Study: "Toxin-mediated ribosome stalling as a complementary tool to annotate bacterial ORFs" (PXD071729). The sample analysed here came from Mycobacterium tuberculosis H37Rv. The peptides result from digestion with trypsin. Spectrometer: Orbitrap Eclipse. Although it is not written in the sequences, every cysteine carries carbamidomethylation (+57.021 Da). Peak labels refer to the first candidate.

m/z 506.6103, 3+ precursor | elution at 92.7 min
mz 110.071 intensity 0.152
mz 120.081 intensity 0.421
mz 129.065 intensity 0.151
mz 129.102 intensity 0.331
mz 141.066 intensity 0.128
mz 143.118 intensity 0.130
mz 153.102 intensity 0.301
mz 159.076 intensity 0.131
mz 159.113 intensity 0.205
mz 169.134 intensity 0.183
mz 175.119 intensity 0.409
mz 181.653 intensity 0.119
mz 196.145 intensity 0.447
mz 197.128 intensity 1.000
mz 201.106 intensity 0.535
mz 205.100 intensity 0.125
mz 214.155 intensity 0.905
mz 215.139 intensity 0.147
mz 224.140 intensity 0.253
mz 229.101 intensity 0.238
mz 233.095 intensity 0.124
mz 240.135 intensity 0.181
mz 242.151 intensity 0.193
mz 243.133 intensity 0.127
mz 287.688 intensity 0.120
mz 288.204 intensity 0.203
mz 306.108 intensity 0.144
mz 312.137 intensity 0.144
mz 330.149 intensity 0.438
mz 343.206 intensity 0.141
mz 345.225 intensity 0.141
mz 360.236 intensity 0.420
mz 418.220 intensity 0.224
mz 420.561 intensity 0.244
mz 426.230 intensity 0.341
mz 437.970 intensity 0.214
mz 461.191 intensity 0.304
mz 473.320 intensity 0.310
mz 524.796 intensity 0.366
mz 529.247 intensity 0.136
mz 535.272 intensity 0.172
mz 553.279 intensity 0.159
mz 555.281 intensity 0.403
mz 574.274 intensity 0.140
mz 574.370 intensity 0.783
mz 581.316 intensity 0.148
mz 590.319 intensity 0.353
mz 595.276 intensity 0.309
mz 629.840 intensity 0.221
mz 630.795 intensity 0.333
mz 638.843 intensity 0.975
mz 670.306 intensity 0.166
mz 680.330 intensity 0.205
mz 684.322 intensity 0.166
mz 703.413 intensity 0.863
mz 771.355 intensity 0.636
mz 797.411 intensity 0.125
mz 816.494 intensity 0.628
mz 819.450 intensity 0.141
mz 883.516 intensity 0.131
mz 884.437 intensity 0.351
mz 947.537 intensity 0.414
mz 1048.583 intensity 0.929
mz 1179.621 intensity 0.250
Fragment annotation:
y1-H2O: 129.102
int(TI-H2O): 197.128
int(PM-CO): 201.106
int(MT-CO): 205.100
a2: 214.155
int(TI): 215.139
b2-H2O: 224.140
int(PM): 229.101
int(MT): 233.095
b2: 242.151
int(LE): 243.133
y5 2+: 287.688
int(PMT-H2O): 312.137
int(PMT): 330.149
y3-NH3: 343.206
y3: 360.236
y11 3+: 426.230
int(PMTM): 461.191
y4: 473.320
y9 2+: 524.796
b5-H2O: 553.279
int(PMTML): 574.274
y5: 574.370
y10-H2O 2+: 581.316
y10 2+: 590.319
y11-H2O 2+: 629.840
y11 2+: 638.843
b6-H2O: 684.322
y6: 703.413
b7-H2O: 797.411
y7: 816.494
y8: 947.537
y9: 1048.583
y10: 1179.621
Possible identities:
  QLPMTMLETIGRK (99%)
Modifications: none
Molecular formula: C65H116N18O19S2
Mass error: -1.0 ppm
Share of listed intensity explained: 64%
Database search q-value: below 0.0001
Protein's organism: Mycobacterium tuberculosis
Measured neutral mass: 1516.809 Da